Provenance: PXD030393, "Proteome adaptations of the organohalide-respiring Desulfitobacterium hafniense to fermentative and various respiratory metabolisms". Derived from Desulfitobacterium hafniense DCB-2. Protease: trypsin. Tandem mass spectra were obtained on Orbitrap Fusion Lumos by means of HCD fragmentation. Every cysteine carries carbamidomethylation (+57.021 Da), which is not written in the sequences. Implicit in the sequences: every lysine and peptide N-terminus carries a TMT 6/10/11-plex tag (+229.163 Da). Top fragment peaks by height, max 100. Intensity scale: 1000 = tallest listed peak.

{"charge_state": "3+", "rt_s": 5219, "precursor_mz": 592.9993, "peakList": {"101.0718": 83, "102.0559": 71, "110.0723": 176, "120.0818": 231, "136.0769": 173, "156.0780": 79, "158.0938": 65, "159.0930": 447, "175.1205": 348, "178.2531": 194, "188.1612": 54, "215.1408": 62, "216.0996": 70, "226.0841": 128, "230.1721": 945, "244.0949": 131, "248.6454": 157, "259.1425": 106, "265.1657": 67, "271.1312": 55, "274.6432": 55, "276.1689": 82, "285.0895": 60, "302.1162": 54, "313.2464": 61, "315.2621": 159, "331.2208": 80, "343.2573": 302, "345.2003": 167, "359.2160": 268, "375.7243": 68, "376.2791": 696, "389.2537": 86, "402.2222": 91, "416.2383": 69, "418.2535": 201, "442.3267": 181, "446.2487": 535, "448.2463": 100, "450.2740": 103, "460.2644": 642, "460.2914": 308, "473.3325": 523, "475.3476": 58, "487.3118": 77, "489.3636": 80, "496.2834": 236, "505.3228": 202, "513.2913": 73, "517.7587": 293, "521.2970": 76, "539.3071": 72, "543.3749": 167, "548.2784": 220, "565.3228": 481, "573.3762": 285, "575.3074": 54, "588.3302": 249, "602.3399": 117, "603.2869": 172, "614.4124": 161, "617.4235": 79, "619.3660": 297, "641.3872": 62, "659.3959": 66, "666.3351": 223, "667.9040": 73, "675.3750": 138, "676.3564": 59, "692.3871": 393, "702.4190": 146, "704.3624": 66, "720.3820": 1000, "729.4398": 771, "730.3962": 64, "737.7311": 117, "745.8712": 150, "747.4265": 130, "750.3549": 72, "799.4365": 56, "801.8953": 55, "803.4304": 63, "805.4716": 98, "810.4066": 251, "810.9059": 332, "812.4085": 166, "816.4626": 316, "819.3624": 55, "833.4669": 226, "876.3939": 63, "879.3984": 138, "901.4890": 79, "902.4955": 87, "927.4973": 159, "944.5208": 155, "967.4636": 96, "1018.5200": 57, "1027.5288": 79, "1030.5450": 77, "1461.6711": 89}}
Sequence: ETPYIQNEIALTR, probability 99%
Modified residues: only the fixed ones
Elemental formula: C76[13C]4H130N19[15N]O25
Calculated monoisotopic mass: 1775.9621 Da
Precursor error: +7.9 ppm
Share of listed intensity explained: 34%
Backbone bonds with an ion: 11 of 12
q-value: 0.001
Source protein: UPF0182 protein DSY1630 (DSY1630, Q24X23)
Position in protein: 318-330
Species: Desulfitobacterium hafniense
Neutral mass: 1775.976 Da
Annotation:
101.0718: imm(Q)
102.0559: imm(E)
136.0769: imm(Y)
158.0938: y1-NH3
175.1205: y1
230.1721: tag ion
259.1425: y2-NH3
276.1689: y2
331.2208: a1
359.2160: b1
389.2537: y3
460.2644: b2
460.2914: y4
539.3071: b3-H2O
573.3762: y5
692.3871: a4
702.4190: y6
720.3820: b4
799.4365: y7-NH3
805.4716: a5
816.4626: y7
833.4669: b5
927.4973: y8-NH3
944.5208: y8